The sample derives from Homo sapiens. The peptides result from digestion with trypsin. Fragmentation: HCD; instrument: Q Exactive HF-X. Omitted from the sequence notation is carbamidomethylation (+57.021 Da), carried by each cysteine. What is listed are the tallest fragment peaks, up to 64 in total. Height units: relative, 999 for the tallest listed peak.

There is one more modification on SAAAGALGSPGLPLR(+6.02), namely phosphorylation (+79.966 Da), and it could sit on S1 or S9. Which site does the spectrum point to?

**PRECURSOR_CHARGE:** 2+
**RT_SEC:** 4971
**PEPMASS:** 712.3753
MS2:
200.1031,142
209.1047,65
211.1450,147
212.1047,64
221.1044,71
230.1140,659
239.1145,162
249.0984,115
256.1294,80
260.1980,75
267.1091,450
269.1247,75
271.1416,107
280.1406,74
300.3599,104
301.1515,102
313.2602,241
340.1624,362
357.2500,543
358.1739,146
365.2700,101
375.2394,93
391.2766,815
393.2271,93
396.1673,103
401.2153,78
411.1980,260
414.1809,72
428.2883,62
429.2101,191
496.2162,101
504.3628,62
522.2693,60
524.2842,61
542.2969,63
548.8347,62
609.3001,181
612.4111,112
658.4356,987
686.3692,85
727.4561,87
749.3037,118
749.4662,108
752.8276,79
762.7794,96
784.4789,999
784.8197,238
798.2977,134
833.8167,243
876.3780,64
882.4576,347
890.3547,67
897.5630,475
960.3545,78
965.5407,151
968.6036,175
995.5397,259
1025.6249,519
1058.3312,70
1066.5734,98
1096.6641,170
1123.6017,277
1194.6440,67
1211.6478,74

A fit to b3 at 230.1140, y8 at 882.4576 and y11 at 1123.6017 is obtained with S9 and not with S1. The modification is on S9: SAAAGALGS(+79.97)PGLPLR(+6.02).

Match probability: 99%
Peaks accounted for: 200.1031 [AAG internal] | 211.1450 [LP internal] | 212.1047 [b3-H2O] | 230.1140 [b3] | 271.1416 [AAAG internal] | 301.1515 [b4] | 340.1624 [b5-H2O] | 358.1739 [b5] | 391.2766 [y3] | 401.2153 [a6] | 411.1980 [b6-H2O] | 429.2101 [b6] | 504.3628 [y4] | 524.2842 [b7-H2O] | 542.2969 [b7] | 548.8347 [y12-H3PO4^2] | 658.4356 [y6] | 727.4561 [y7-H3PO4] | 784.4789 [y8-H3PO4] | 882.4576 [y8] | 897.5630 [y9-H3PO4] | 968.6036 [y10-H3PO4] | 995.5397 [y9] | 1025.6249 [y11-H3PO4] | 1066.5734 [y10] | 1096.6641 [y12-H3PO4] | 1123.6017 [y11] | 1194.6440 [y12]